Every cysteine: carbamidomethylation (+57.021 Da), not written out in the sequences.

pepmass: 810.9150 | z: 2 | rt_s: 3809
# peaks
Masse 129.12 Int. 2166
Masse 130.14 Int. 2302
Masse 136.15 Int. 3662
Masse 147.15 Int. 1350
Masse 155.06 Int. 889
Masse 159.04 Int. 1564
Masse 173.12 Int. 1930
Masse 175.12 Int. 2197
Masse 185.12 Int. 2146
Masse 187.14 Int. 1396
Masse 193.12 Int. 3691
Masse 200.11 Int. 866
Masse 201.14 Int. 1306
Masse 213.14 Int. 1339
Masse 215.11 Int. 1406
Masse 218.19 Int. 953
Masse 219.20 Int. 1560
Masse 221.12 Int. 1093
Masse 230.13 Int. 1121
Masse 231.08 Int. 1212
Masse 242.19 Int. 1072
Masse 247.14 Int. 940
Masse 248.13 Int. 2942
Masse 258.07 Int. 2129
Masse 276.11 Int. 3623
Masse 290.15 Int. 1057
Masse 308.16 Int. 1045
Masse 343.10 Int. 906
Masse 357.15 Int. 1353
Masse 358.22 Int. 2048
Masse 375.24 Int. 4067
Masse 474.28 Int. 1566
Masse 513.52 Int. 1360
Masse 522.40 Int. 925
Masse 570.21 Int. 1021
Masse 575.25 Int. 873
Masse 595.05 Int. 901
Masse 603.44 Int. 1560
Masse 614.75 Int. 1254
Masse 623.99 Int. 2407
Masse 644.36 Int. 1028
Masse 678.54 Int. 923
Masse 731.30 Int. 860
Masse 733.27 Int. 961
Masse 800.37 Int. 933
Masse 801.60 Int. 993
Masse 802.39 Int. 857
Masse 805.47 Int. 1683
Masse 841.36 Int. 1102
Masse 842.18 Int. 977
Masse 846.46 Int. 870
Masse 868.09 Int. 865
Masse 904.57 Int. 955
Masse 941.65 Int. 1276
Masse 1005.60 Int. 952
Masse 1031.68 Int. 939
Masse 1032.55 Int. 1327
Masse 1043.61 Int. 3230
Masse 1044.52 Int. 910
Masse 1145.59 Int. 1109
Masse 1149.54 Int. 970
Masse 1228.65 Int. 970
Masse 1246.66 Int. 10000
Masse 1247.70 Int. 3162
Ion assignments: 1246.66 is y12 | 375.24 is y3 or b3 | 276.11 is b2 | 1247.70 is y12 13C | 248.13 is a2 | 623.99 is y12^2 | 175.12 is y1 | 258.07 is b2-H2O | 358.22 is b3-NH3 or y3-NH3 | 805.47 is y7 | 474.28 is y4 | 603.44 is y5 | 357.15 is b3-H2O or y3-H2O | 1149.54 is y11 | 1228.65 is b12-H2O or y12-H2O | 904.57 is y8 | 1005.60 is y9
Match: QFVPGSTVSDEVLSR (prob. 99%)
PTMs: none; Error: -0.0 ppm; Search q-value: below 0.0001; Protein match: Cob(II)yrinic acid a,c-diamide reductase (bluB, I7GFC4); Protein positions: 26-40; Organism: Mycolicibacterium smegmatis

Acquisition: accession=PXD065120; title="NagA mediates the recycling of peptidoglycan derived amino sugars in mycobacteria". In terms of species, the sample is from Mycolicibacterium smegmatis. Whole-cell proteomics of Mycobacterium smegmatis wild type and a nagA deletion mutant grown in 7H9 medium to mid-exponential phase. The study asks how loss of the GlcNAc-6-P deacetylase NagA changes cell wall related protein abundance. Cells grown in 7H9 to OD600 0.8, lysed by lysozyme, bead-beating and sonication; proteins run briefly on SDS-PAGE, in-gel trypsin digestion; nanoLC on Orbitrap Fusion, HCD, label-free. The digest was prepared with trypsin. The measurements were made on Orbitrap Fusion. Expect fragment mass errors of up to 0.5 m/z.